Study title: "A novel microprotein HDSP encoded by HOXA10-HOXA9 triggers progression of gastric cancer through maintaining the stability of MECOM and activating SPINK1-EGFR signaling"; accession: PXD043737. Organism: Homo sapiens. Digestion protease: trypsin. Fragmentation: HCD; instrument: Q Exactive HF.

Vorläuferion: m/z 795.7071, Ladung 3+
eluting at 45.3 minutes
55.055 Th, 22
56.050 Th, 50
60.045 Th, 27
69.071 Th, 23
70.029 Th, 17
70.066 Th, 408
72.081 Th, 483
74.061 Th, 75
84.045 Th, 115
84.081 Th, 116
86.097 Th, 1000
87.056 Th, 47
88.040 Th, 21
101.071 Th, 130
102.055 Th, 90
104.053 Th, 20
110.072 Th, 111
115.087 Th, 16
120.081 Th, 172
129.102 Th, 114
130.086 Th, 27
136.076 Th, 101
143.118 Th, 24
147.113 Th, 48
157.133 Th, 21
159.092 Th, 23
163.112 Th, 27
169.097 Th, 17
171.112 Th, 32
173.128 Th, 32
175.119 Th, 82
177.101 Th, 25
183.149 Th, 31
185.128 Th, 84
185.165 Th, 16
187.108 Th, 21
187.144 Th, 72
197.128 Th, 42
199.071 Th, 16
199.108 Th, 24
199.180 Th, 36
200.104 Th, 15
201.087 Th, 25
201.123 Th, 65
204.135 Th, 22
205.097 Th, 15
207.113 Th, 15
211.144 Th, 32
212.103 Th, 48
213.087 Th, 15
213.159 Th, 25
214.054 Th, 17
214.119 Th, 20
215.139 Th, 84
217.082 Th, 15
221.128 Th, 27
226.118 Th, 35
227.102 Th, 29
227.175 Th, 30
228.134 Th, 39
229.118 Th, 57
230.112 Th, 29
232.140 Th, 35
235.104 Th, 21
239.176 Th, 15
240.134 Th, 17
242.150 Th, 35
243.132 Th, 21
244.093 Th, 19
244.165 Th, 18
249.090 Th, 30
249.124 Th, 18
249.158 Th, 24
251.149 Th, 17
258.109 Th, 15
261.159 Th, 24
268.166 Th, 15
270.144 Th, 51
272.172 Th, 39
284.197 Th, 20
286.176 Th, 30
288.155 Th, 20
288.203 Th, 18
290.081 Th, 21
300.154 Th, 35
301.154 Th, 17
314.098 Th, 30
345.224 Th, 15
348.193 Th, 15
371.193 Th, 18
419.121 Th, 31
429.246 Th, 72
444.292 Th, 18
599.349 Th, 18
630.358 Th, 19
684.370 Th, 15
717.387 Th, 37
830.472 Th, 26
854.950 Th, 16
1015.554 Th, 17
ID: TM[Oxidation]M[Oxidation]AC[Propionamide]GGSIQTSVNALSADVLGR (prob. 90%)
PTMs: oxidation on M2, oxidation on M3 and propionamide on C5
Theoretical neutral mass: 2384.1134 Da
Matched intensity: 42%
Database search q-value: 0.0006
Protein match: T-complex protein 1 subunit eta (CCT7, Q99832)
Residues: 322-344
Order not fixed by the main ion series: T1-M2, M3-V13, N14-A15, A18-D19
Fragment ions: {"175.119": "y1 +R", "232.140": "y2 +G", "345.224": "y3 +L", "444.292": "y4 +V", "630.358": "y6 +AD", "717.387": "y7 +S", "830.472": "y8 +L", "1015.554": "y10 +NA", "249.090": "b2 +TM[Oxidation]", "74.061": "a1", "270.144": "internal-TSV-H2O", "288.155": "internal-TSV", "60.045": "Imm-S", "72.081": "Imm-V", "84.045": "Imm-Q-NH3", "86.097": "Imm-L/I", "87.056": "Imm-N", "88.040": "Imm-D", "101.071": "Imm-Q", "104.053": "Imm-M"}